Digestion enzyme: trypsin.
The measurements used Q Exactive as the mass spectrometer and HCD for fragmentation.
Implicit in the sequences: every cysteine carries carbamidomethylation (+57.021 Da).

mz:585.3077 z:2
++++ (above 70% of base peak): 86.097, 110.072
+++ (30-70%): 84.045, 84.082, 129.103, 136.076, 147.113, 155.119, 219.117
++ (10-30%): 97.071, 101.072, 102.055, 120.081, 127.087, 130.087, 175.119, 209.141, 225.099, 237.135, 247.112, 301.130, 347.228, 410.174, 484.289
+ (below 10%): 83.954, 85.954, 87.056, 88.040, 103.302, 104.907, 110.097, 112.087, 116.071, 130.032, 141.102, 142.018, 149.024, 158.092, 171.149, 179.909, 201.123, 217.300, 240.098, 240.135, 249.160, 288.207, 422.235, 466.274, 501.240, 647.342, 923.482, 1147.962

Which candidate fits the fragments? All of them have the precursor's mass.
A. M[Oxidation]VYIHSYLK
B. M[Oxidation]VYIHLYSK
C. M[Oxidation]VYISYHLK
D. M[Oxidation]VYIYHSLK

D = M[Oxidation]VYIYHSLK. Matching the b and y ions to the spectrum gives 5 for A, 5 for B, 5 for C and 7 for D.

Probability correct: 99%
Fragment annotation: 84.082 [immonium K-NH3] | 86.097 [immonium L/I] | 110.072 [immonium H] | 129.103 [y1-H2O] | 130.087 [y1-NH3] | 136.076 [immonium Y] | 147.113 [y1] | 201.123 [int(SL)] | 219.117 [a2] | 225.099 [int(HS)] | 247.112 [b2] | 301.130 [int(YH)] | 347.228 [y3] | 410.174 [b3] | 466.274 [y4-H2O] | 484.289 [y4] | 647.342 [y5] | 923.482 [y7]